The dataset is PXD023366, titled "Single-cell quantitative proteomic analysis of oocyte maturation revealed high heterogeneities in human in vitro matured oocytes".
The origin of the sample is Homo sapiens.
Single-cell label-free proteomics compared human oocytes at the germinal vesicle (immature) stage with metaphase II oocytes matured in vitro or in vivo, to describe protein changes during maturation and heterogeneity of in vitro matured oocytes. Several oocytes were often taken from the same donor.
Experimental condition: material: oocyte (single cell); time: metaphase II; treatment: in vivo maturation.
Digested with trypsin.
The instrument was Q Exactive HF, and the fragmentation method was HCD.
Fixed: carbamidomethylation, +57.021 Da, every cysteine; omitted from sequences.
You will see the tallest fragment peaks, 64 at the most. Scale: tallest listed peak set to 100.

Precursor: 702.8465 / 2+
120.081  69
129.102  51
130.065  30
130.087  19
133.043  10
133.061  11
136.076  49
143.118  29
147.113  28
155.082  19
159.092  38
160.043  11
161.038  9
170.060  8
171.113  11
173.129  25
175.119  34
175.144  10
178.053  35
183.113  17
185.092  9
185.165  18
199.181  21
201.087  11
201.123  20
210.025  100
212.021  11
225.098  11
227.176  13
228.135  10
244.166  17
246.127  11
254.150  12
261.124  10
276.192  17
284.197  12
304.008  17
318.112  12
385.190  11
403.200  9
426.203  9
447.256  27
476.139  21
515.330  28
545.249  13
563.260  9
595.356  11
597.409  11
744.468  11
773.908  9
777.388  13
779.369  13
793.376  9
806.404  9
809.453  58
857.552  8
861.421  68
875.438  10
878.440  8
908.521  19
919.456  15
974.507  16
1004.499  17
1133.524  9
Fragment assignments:
120.08: immonium F
136.08: immonium Y
173.13: a2
183.11: b2-H2O
201.12: b2
244.17: a3
254.15: b3-H2O
426.20: y3
545.25: y4-H2O
563.26: y4
875.44: y7
1133.52: y9
Peptide: ISAEEALQHPYF
Reliability: 0.90
Could also be: none
PTMs: none; Molecular formula: C65H93N15O20; Share of listed intensity explained: 20%; Backbone bonds with an ion: 5 of 11; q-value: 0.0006; From protein: Cyclin-dependent kinase 5 (CDK5, Q00535); Protein positions: 275-286; Order not shown by the fragments: I1-S2, A6-Q8, P10-F12